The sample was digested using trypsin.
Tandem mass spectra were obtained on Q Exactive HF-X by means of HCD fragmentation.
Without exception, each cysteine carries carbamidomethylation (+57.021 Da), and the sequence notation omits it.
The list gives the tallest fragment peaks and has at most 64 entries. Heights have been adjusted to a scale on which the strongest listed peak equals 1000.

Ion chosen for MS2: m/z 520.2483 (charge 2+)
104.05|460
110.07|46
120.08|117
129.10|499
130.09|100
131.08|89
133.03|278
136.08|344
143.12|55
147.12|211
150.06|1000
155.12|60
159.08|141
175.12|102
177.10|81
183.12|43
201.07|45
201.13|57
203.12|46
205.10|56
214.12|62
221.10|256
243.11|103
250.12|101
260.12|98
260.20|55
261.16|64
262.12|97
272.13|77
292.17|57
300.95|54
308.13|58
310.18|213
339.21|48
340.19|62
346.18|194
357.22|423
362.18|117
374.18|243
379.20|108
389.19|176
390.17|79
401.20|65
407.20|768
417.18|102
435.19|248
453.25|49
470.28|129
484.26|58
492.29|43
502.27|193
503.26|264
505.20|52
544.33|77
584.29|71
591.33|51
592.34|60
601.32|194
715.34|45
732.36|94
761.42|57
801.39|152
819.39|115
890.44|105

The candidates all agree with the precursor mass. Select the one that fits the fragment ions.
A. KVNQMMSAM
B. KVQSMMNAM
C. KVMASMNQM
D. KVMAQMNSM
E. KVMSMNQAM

Answer: A
Matched ions (b and y): 8 for A, 4 for B, 2 for C, 2 for D and 4 for E.

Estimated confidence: firm, 99%
Labelled peaks: [(150.06, "y1"), (104.05, "imm. M"), (221.10, "y2"), (601.32, "b5"), (801.39, "b7-H2O"), (470.28, "b4"), (819.39, "b7"), (890.44, "b8"), (732.36, "b6"), (584.29, "b5-NH3"), (401.20, "b7-H2O²⁺"), (308.13, "y3"), (505.20, "int(NQMM)"), (453.25, "b4-NH3"), (715.34, "b6-NH3")]